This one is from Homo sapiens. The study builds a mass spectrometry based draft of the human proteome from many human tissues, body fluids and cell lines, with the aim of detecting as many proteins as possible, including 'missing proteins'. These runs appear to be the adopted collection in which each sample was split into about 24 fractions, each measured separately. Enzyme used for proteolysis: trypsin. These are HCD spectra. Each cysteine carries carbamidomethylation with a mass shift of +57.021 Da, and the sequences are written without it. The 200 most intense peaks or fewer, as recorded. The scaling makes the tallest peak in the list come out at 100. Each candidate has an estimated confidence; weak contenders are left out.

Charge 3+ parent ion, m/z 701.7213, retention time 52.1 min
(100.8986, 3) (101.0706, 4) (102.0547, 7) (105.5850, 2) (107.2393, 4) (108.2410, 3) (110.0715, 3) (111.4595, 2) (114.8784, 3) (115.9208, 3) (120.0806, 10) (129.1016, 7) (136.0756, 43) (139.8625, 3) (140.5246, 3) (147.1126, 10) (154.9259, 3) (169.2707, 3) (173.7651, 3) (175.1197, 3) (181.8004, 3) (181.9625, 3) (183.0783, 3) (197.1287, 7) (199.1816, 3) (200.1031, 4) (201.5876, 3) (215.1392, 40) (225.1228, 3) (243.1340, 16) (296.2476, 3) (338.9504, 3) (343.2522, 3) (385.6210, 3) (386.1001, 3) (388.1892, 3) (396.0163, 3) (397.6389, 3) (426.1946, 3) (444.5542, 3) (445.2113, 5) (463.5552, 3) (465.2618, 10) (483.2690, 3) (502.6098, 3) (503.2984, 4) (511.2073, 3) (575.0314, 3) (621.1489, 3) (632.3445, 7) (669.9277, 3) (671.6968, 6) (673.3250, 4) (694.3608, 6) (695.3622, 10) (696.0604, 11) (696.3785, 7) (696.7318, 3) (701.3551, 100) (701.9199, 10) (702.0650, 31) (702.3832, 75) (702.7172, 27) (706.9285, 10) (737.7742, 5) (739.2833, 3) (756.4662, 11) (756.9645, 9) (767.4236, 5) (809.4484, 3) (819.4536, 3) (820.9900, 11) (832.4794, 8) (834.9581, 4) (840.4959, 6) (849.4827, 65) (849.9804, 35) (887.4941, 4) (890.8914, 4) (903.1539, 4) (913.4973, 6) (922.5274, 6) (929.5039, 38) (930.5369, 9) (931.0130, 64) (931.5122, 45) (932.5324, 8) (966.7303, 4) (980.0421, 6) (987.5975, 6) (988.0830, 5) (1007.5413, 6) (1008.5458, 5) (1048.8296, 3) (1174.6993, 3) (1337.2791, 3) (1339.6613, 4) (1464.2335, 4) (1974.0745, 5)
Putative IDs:
1. ELYGEVIRTLPSLESLQR - 0.90
Mods: none
Calculated monoisotopic mass: 2102.1372 Da
Backbone bonds with an ion: 9 of 17
Protein: Phosphatidylinositol 3,4,5-trisphosphate 5-phosphatase 1 (INPP5D, Q92835)
Protein positions: 219-236
Organism: Homo sapiens
Precursor neutral mass: 2102.142 Da
Annotated peaks: y15^2 at 849.4827; y16^2 at 931.0130; y16^2 13C at 931.5122; imm(Y) at 136.0756; a2 at 215.1392; y8 at 929.5039; y15^2 13C at 849.9804; b2 at 243.1340; y13^2 at 756.4662; y12^2 at 706.9285; y8^2 at 465.2618; y13^2 13C at 756.9645; a1 at 102.0547; y5 at 632.3445; y17 at 1974.0745; b4-H2O at 445.2113; imm(Q) at 101.0706; y4 at 503.2984; b6-H2O at 673.3250; y1 at 175.1197; b3-H2O at 388.1892; b2-H2O at 225.1228